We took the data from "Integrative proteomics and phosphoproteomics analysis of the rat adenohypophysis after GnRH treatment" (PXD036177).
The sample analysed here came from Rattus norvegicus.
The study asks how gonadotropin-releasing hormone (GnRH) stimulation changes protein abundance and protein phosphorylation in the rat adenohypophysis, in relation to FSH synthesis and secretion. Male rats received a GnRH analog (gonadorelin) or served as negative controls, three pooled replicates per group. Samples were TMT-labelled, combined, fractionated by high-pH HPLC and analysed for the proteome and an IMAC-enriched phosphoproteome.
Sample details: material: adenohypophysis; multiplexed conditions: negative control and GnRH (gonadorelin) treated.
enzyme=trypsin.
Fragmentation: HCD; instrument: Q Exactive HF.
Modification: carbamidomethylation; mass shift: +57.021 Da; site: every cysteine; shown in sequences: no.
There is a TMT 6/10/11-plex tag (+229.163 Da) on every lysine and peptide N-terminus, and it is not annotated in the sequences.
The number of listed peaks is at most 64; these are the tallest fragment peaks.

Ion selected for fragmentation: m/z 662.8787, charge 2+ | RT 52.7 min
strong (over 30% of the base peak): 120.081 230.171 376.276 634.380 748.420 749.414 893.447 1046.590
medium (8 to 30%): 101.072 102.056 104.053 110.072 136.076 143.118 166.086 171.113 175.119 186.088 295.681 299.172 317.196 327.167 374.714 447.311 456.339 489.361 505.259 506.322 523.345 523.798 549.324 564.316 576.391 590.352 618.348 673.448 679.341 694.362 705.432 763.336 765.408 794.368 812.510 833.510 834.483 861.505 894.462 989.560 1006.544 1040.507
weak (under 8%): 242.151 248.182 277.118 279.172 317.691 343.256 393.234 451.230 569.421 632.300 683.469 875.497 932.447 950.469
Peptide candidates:
  YIQNLQGLF 99%
Modified residues: only the fixed ones; Formula: C60[13C]4H98N13[15N]O16; Matched intensity: 37%; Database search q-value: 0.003; Organism: Rattus norvegicus; Observed mass: 1323.743 Da; Peptide ends: one end was not made by the enzyme; Order not shown by the fragments: none
Fragment assignments: immonium Q = 101.072; immonium F = 120.081; immonium Y = 136.076; y1 = 166.086; tag ion = 230.171; y2 = 279.172; internal-LQG = 299.172; b1 = 393.234; b2 = 506.322; b3 = 634.380; b4 = 748.420; a5 = 833.510; b5 = 861.505; b6 = 989.560; b7 = 1046.590